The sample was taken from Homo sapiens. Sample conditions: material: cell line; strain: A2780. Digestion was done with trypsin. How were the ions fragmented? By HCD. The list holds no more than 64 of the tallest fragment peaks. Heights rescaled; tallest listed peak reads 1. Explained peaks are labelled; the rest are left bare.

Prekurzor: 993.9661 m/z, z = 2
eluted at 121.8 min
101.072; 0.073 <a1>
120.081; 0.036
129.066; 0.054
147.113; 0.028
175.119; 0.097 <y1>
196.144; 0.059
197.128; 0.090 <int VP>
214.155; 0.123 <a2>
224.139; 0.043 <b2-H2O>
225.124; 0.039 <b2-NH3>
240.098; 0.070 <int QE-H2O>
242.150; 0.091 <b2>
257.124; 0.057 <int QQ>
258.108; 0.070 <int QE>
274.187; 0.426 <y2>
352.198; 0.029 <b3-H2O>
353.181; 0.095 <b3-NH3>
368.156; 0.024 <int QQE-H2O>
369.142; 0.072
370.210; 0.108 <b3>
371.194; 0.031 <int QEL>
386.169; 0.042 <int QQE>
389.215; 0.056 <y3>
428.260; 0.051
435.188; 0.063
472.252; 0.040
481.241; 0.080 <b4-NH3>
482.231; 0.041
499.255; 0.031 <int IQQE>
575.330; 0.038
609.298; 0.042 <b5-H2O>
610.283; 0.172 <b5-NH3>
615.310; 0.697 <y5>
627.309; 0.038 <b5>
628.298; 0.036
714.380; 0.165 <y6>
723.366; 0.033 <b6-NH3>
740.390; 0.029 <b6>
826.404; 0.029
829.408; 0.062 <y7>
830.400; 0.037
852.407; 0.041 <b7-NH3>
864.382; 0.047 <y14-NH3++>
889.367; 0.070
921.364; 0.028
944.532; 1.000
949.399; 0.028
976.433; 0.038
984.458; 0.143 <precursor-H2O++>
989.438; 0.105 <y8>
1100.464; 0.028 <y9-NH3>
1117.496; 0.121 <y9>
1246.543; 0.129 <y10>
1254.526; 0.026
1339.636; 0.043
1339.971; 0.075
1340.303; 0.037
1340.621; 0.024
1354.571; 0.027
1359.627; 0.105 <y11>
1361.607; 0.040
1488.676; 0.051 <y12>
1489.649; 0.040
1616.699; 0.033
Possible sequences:
  QIQQELEQC[+57.0215]DVPEDVR isolated at M+1	0.90
Chemical formula: C81H132N24O32S
Explained intensity: 64%
Bonds covered: 13 of 15
Observed mass: 1985.918 Da (M+1 peak)
Order taken from the database: Q1-I2, P12-E13